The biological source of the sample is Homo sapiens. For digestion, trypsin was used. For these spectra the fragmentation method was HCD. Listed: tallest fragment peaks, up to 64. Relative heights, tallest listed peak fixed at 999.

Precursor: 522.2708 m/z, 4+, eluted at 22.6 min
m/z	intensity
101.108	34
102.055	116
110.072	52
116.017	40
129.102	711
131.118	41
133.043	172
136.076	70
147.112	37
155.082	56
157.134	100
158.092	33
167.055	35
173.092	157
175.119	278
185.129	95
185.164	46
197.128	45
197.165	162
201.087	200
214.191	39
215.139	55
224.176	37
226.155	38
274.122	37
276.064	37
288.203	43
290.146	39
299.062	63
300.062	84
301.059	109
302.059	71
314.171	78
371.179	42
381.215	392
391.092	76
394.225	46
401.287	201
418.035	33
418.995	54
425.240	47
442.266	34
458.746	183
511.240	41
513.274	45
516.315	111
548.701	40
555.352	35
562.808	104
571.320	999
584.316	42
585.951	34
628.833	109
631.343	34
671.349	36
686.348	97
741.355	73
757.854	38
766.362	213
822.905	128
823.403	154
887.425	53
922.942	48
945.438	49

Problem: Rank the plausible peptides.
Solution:
1) KIAELC(+57.02)DDPKERDDILR (almost certain, 99%)

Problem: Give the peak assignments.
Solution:
mz,ion
101.11,a1
102.06,immonium E
133.04,immonium C(cam)
157.13,int IA-CO
158.09,y1-NH3
173.09,int AE-CO
175.12,y1
185.13,int IA
201.09,int AE
214.19,a2
224.18,b2-H2O
226.16,int PK
274.12,int LC(+57.02)
276.06,int C(+57.02)D
288.20,y2
314.17,int IAE
381.22,y9 3+
391.09,int C(+57.02)DD
394.23,y6 2+
401.29,y3
425.24,b4-NH3
442.27,b4
458.75,y7 2+
511.24,y12 3+
516.32,y4
555.35,b5
562.81,y9-NH3 2+
571.32,y9 2+
628.83,y10 2+
631.34,y5
686.35,y11 2+
741.36,int PKERDD
757.85,y12-NH3 2+
766.36,y12 2+
822.91,y13 2+
823.40,y13 2+ isotope
887.43,y14 2+
922.94,y15 2+
945.44,b8

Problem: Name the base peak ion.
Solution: The signal at m/z 571.320 is annotated y9 2+: the last 9 residues (PKERDDILR), charge 2+.

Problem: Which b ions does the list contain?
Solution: b4, b5 and b8.

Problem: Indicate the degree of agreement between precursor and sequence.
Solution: Calculated m/z: 522.2704; error: +0.8 ppm.

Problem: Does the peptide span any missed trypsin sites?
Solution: 3 (after K1, K10 and R12).